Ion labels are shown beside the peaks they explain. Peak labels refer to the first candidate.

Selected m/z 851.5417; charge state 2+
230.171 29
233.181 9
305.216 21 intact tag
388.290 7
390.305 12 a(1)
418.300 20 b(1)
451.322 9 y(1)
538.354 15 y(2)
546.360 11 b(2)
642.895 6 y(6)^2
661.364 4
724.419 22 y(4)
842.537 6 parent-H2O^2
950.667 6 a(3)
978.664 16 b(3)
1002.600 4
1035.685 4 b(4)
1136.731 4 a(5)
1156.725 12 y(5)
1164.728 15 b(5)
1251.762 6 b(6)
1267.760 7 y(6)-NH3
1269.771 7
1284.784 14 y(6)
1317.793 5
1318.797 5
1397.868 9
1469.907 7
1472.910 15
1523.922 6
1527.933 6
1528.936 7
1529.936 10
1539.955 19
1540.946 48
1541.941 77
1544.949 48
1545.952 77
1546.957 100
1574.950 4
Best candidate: (tmtpro)-IQK(tmtpro)GESK(tmtpro)
Estimated confidence: confident
Other contenders: none
Modified residues: a TMTpro tag on the N-terminus, a TMTpro tag on K3 and a TMTpro tag on K7
Mass error: +4.8 ppm
Explained intensity: 29%
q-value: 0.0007
From protein: KH domain-containing, RNA-binding, signal transduction-associated protein 1 (Khdrbs1, Q60749)
Protein positions: 132-138
Species: Mus musculus
Precursor neutral mass: 1701.069 Da

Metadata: The sample was prepared from Mus musculus. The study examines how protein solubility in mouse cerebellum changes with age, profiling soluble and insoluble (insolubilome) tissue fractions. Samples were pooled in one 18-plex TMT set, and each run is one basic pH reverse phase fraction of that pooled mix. Experimental condition: run type: fraction series; material: cerebellum; fraction: 20. Digest: trypsin. MS2 spectra: HCD, acquired on Orbitrap Exploris 480.